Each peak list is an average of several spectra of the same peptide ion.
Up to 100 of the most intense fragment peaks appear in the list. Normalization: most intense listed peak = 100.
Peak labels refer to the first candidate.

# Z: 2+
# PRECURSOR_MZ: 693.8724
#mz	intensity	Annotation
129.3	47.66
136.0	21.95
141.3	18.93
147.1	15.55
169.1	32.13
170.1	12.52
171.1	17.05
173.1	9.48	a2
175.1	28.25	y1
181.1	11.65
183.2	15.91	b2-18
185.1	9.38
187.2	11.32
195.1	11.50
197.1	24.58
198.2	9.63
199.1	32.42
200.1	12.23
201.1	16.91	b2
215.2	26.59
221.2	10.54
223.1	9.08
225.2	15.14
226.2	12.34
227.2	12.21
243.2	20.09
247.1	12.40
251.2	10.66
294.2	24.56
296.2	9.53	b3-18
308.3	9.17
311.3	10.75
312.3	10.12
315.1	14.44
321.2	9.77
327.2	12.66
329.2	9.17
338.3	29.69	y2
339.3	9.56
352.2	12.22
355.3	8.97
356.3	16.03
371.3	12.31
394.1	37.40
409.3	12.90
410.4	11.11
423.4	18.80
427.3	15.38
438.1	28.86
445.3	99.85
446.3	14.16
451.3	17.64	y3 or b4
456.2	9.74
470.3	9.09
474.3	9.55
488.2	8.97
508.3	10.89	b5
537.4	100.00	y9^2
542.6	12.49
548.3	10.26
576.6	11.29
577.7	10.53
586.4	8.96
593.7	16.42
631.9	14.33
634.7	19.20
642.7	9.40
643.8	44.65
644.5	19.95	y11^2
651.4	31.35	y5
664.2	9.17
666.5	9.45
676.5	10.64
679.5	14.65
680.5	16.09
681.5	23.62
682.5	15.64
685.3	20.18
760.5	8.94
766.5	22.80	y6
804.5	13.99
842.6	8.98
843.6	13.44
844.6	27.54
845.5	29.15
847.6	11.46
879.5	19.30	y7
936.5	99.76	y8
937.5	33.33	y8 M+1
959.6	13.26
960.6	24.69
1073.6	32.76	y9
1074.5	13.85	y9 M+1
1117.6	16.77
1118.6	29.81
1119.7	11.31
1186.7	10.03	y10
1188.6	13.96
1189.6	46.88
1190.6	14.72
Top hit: VTLHGIDAEIYR 99%
Formula: C62H99N17O19; Bond coverage: 9 of 11; Residues whose order the peaks leave open: A8-I10

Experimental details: The sample comes from Zea mays. Acquired with HCD fragmentation. The fragment scans are low resolution (about ±0.5 m/z).